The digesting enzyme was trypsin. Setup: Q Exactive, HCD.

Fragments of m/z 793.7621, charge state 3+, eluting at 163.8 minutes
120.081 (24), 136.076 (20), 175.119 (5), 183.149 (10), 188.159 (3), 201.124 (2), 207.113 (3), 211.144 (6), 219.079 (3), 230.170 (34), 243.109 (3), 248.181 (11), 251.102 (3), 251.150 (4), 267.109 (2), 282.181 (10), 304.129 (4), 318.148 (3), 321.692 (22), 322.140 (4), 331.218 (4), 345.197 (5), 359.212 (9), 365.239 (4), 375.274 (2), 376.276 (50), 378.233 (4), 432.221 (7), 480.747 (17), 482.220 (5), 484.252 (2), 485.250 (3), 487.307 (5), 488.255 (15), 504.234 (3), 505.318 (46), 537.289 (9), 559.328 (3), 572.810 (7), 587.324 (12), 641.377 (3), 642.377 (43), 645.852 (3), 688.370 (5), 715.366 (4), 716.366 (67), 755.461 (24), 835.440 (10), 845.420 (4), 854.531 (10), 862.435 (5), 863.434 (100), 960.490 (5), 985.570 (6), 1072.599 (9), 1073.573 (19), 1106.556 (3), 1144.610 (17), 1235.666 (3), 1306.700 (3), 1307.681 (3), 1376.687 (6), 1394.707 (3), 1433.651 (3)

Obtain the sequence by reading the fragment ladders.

Taking the precursor at m/z 793.7621 with its charge of 3+, we get a neutral mass of 2378.264 Da.

y series (read from the C-terminus; start 19.018, water plus a proton):
y1 376.276: +357.258 = K(+229.16)
y2 505.318: +129.042 = E
y3 642.377: +137.059 = H
y4 755.461: +113.084 = L/I
y5 854.531: +99.070 = V
y6 985.570: +131.039 = M
y7 1072.599: +87.029 = S
y8 1235.666: +163.067 = Y
y9 1306.700: +71.034 = A
Step from the last y ion to MH+: 1072.57 = a gap of unknown composition

b series read N-terminus first; origin at a proton (1.007):
b1 359.212: +358.205 = E with the terminal +229.16
b2 488.255: +129.043 = E
b3 587.324: +99.069 = V
b4 716.366: +129.042 = E
b5 863.434: +147.068 = F
b6 960.490: +97.056 = P
b7 1073.573: +113.083 = L/I
b8 1144.610: +71.037 = A
b9 1307.681: +163.071 = Y
b10 1394.707: +87.026 = S

Peptide match [TMT6plex]-EEVEFPIAYSMVIHEK[TMT6plex]; calc. mass 2378.260 Da. Caveat: nothing in these steps tells L from I.

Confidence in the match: 99%
What each peak is:
376.276 → y1
505.318 → y2
642.377 → y3
321.692 → y3²⁺
755.461 → y4
378.233 → y4²⁺
854.531 → y5
985.570 → y6
1072.599 → y7
1235.666 → y8
1306.700 → y9
359.212 → b1
488.255 → b2
587.324 → b3
716.366 → b4
863.434 → b5
960.490 → b6
1073.573 → b7
1144.610 → b8
1307.681 → b9
1394.707 → b10
487.307 → y2-H2O
845.420 → b5-H2O
1376.687 → b10-H2O
331.218 → a1
559.328 → a3
688.370 → a4
835.440 → a5
183.149 → int(PI-CO)
211.144 → int(PI)
219.079 → int(SM)
251.102 → int(YS)
251.150 → int(IH)
267.109 → int(HE)
282.181 → int(PIA)
304.129 → int(AYS-H2O)
318.148 → int(SMV)
322.140 → int(AYS)
120.081 → imm(F)
136.076 → imm(Y)
230.170 → cleaved tag